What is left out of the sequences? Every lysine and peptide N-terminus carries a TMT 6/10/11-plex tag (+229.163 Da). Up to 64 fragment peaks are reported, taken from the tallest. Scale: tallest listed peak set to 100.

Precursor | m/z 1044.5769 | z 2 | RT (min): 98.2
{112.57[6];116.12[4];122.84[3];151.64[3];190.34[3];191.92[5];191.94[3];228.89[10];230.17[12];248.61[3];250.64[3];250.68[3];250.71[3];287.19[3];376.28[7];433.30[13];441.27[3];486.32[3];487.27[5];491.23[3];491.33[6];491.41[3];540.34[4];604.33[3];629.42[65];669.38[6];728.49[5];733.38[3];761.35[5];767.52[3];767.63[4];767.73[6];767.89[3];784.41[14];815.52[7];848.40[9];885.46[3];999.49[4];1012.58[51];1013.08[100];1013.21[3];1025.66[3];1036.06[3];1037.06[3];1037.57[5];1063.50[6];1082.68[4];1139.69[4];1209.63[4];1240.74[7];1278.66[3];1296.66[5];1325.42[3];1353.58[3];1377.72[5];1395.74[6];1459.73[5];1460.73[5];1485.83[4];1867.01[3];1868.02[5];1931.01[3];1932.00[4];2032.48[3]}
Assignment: GM(+15.99)AVEDTGGPISVPVGK (prob. 0.99)
PTMs: oxidation on M2 | Molecular formula: C85[13C]8H156N20[15N]2O29S | Theoretical neutral mass: 2087.1338 Da | Mass error: +2.6 ppm | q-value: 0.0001 | Neutral mass: 2087.139 Da | Residues whose order the peaks leave open: M2-V4, P10-I11, P14-V15
What each peak is: 230.17 (intact tag); 287.19 (b1); 376.28 (y1); 433.30 (y2); 441.27 (b3-CH4SO); 540.34 (b4-CH4SO); 604.33 (b4); 629.42 (y4); 669.38 (b5-CH4SO); 728.49 (y5); 733.38 (b5); 784.41 (b6-CH4SO); 815.52 (y6); 848.40 (b6); 885.46 (b7-CH4SO); 999.49 (b9-CH4SO); 1012.58 (prec-CH4SO++); 1013.08 (prec-CH4SO++ M+1); 1025.66 (y8); 1036.06 (prec-NH3++); 1063.50 (b9); 1082.68 (y9); 1139.69 (y10); 1209.63 (b11-CH4SO); 1240.74 (y11); 1296.66 (b12-CH4SO); 1395.74 (b13-CH4SO); 1459.73 (b13); 1460.73 (b13 M+1)

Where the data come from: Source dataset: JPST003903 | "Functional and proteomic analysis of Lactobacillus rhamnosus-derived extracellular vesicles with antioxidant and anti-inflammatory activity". The specimen is from Lacticaseibacillus rhamnosus. Experimental condition: strain: BS-Pro-8 (KCTC 15876BP); material: bacterial vesicles (extracellular vesicles and cell-derived vesicles, pooled); method: TMT 6-plex, nano-LC C18, Orbitrap Exploris 480; tmt channels: extracellular vesicles and cell-derived vesicles. enzyme=trypsin. Fragmentation used: HCD.